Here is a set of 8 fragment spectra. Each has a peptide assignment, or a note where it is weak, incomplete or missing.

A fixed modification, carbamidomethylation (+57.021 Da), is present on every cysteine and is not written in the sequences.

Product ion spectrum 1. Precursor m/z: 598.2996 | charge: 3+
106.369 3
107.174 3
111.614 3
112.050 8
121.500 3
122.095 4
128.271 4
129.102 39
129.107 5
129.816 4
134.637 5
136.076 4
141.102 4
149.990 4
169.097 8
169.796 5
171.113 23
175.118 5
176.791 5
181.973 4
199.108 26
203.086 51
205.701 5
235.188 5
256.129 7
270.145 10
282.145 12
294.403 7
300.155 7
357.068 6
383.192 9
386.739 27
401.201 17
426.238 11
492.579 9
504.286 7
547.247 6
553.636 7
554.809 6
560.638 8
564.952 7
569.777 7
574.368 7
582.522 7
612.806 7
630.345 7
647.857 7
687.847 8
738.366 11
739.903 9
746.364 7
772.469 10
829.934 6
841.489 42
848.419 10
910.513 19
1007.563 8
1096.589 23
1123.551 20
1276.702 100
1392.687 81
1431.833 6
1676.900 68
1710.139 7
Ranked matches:
* TPTTPATPSS(ph)PTGTLKR (fairly confident)
Formula: C73H126N21O29P
Theoretical neutral mass: 1791.8768 Da
Cleavages seen: 8 of 16
Protein: Calponin-homology (CH) domain-containing protein (A0A913WQX3)
Taxon: Exaiptasia diaphana
Matched peaks:
a2	171.113
y1	175.118
b2	199.108
internal-PTG	256.129
internal-TPA	270.145
b3-H2O	282.145
b3	300.155
b4-H2O	383.192
y7²⁺	386.739
b4	401.201
y5	574.368
y11²⁺	612.806
y13-H3PO4²⁺	647.857
y13-H2O²⁺	687.847
y14-H2O²⁺	738.366
y7	772.469
y8-H3PO4	841.489
y10	1123.551
y13	1392.687

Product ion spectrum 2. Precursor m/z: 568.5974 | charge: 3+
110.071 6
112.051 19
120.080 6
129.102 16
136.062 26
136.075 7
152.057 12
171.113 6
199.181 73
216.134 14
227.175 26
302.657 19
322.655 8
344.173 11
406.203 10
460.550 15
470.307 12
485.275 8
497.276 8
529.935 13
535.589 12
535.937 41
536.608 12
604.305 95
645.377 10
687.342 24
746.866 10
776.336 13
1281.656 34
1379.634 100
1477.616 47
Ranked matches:
* LLSKS(ph)PNVT(ph)PTSSGR (leaning)
* LLS(ph)KSPNVT(ph)PTSSGR (doubtful)
Protein: Intersectin-1-like (A0A913YJZ4)
Taxon: Exaiptasia diaphana
Matched peaks (first sequence):
a2	199.181
internal-SK	216.134
b2	227.175
y6²⁺	302.657
y7-H3PO4²⁺	344.173
y4	406.203
parent-H3PO4³⁺	535.937
y6	604.305
y7-H3PO4	687.342
y14-H3PO4²⁺	746.866
y13-H3PO4	1379.634
y13	1477.616

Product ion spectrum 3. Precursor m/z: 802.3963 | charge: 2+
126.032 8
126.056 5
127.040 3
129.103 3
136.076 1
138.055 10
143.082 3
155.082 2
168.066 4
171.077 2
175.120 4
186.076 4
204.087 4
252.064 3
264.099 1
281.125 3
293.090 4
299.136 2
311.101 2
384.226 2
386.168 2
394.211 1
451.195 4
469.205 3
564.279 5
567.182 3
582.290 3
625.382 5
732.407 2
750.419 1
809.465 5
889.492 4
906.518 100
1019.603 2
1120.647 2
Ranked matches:
* TS(ph)SQTIPPSPGPAKR (tentative)
* T(ph)SSQTIPPSPGPAKR (doubtful)
* TSS(ph)QTIPPSPGPAKR (doubtful)
Protein: C2 domain-containing protein (A0A913YG55)
Taxon: Exaiptasia diaphana
Matched peaks (first sequence):
internal-PG	155.082
b2-H3PO4	171.077
y1	175.120
b4-H3PO4	386.168
b5-H2O	567.182
y6	625.382
y8	809.465
y9-NH3	889.492
y9	906.518
y10	1019.603
y11	1120.647

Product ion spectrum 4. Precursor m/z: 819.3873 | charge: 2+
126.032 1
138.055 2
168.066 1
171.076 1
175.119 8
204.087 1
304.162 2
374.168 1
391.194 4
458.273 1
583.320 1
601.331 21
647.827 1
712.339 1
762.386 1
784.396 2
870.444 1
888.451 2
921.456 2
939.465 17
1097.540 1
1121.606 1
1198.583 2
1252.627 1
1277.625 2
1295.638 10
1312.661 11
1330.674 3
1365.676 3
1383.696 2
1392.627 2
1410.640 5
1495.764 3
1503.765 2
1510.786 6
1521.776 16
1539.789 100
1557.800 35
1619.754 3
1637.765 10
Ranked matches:
* GGIPTSSRNS(ph)PISER (confident)
Formula: C63H109N22O27P
Theoretical neutral mass: 1636.7570 Da
Cleavages seen: 6 of 14
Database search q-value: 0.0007
Protein: Membrane-associated guanylate kinase, WW and PDZ domain-containing protein 2-like (A0A913XPW5)
Taxon: Exaiptasia diaphana
Matched peaks:
y1	175.119
y2	304.162
y3-NH3	374.168
y3	391.194
y5-H2O	583.320
y5	601.331
y7-H3PO4	784.396
b9	870.444
b10-H3PO4	939.465
y12-H3PO4	1312.661
b14-H3PO4	1365.676
y12-H2O	1392.627
y12	1410.640
parent	1637.765

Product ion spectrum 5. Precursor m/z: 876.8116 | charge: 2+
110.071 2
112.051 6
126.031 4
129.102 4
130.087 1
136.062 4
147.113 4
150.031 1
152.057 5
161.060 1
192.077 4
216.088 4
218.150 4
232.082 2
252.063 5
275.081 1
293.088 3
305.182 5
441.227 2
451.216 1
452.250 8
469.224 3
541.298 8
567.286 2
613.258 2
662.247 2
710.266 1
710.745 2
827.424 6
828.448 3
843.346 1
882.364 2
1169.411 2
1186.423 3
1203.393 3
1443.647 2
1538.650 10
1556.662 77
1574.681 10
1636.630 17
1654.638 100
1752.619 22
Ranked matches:
* MSLHS(ph)HDS(ph)MDFSAK (fairly confident)
Formula: C66H103N19O29P2S2
Theoretical neutral mass: 1751.6086 Da
Cleavages seen: 5 of 13
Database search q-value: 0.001
Matched peaks:
H immonium	110.071
y1-H2O	129.102
y1-NH3	130.087
y1	147.113
y2	218.150
y3	305.182
a4	441.227
b4-H2O	451.216
y4	452.250
b4	469.224
y11-H3PO4²⁺	662.247
y8-H3PO4	882.364
y10-H3PO4	1186.423
b10-H3PO4	1203.393
parent	1752.619

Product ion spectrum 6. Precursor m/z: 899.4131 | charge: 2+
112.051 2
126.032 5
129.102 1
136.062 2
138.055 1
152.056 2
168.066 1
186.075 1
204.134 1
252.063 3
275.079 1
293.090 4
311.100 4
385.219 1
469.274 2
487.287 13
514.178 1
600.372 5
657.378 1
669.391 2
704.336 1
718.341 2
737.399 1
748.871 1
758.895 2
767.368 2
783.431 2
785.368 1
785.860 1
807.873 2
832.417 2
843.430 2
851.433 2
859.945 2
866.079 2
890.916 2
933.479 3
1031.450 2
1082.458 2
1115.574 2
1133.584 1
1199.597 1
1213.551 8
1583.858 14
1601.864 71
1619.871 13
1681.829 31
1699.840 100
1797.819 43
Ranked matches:
* LDRYSS(ph)TKS(ph)LPSVGK (tentative)
* LDRYS(ph)STKS(ph)LPSVGK (doubtful)
* LDRYSST(ph)KS(ph)LPSVGK (doubtful)
Protein: Tight junction protein ZO-1-like (A0A913X555)
Taxon: Exaiptasia diaphana
Matched peaks (first sequence):
y1-H2O	129.102
y2	204.134
b3	385.219
y5-H2O	469.274
y5	487.287
y6	600.372
y7-H3PO4	669.391
b6-H3PO4	704.336
y7	767.368
b8-H3PO4	933.479
b8	1031.450
b10-H3PO4	1213.551
parent	1797.819

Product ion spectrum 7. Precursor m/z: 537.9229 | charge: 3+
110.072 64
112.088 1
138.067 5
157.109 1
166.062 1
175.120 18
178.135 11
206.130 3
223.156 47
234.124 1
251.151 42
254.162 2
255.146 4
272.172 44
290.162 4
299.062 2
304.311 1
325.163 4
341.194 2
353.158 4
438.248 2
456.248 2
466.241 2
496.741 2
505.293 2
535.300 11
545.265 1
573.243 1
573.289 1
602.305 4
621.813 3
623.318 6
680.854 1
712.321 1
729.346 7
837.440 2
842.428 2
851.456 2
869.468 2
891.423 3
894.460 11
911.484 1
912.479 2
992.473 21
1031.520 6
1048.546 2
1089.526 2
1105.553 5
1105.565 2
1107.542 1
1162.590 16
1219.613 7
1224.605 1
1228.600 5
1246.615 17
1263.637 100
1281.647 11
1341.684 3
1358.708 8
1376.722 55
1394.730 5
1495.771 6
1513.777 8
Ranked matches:
* HLTGGHGYRPPS(ph)PR (confident)
Formula: C67H103N24O21P
Theoretical neutral mass: 1610.7467 Da
Cleavages seen: 4 of 13
Protein: Uncharacterized protein (A0A913XSV9)
Taxon: Exaiptasia diaphana
Matched peaks:
H immonium	110.072
R-NH3 immonium	112.088
y1-H2O	157.109
y1	175.120
a2	223.156
b2	251.151
y2-H2O	254.162
y2-NH3	255.146
y2	272.172
y3-H3PO4	341.194
internal-TGGH	353.158
y4-H3PO4	438.248
y8-H3PO4²⁺	456.248
b5	466.241
y5-H3PO4	535.300
b12-H3PO4²⁺	621.813
y13-NH3²⁺	729.346
y8-H3PO4	911.484
y9-H3PO4	1048.546
y10-H3PO4	1105.565
y11-H3PO4	1162.590
y12-H3PO4	1263.637
y13-H3PO4	1376.722

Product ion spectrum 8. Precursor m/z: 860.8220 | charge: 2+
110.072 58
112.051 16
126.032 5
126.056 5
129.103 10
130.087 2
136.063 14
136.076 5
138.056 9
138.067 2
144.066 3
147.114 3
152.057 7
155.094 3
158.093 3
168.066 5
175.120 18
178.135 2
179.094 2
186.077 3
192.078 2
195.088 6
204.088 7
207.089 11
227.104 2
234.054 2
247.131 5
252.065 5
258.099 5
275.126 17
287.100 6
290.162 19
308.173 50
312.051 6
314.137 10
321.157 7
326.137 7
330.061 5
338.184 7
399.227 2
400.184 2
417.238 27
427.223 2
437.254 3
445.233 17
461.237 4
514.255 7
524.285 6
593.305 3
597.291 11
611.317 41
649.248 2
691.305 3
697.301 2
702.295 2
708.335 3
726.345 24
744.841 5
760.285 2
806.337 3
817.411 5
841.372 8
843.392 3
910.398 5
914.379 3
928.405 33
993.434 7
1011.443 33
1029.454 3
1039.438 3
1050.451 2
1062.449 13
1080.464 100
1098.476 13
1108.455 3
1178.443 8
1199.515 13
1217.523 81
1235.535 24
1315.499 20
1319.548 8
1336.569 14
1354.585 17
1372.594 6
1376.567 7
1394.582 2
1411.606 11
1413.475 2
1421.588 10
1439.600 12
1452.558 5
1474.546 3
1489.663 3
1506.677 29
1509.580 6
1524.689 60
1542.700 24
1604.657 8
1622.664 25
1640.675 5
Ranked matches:
* IGHHS(ph)T(ph)SDDSSVYR (fairly confident)
* IGHHS(ph)TS(ph)DDSSVYR (doubtful)
Formula: C64H99N21O31P2
Theoretical neutral mass: 1719.6291 Da
Cleavages seen: 10 of 13
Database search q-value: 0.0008
Protein: 2-oxoisovalerate dehydrogenase subunit alpha (A0A913XB69)
Taxon: Exaiptasia diaphana
Matched peaks (first sequence):
H immonium	110.072
Y immonium	136.076
y1-NH3	158.093
y1	175.120
b3-H2O	290.162
b3	308.173
y2-NH3	321.157
y2	338.184
a4	417.238
b4-H2O	427.223
y3	437.254
b4	445.233
b5-H3PO4	514.255
y4	524.285
y5-H2O	593.305
y5	611.317
y6-H2O	708.335
y6	726.345
y7	841.372
y8-H2O	910.398
y8	928.405
y9-H3PO4	1011.443
y10-H3PO4	1178.443
y11-H3PO4	1315.499
y11	1413.475
y12-H3PO4	1452.558
y13-H3PO4	1509.580

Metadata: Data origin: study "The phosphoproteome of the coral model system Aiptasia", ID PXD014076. The biological material was derived from Exaiptasia diaphana. Proteins were digested with trypsin. The software merged each recognised isotope cluster into one peak at charge 1.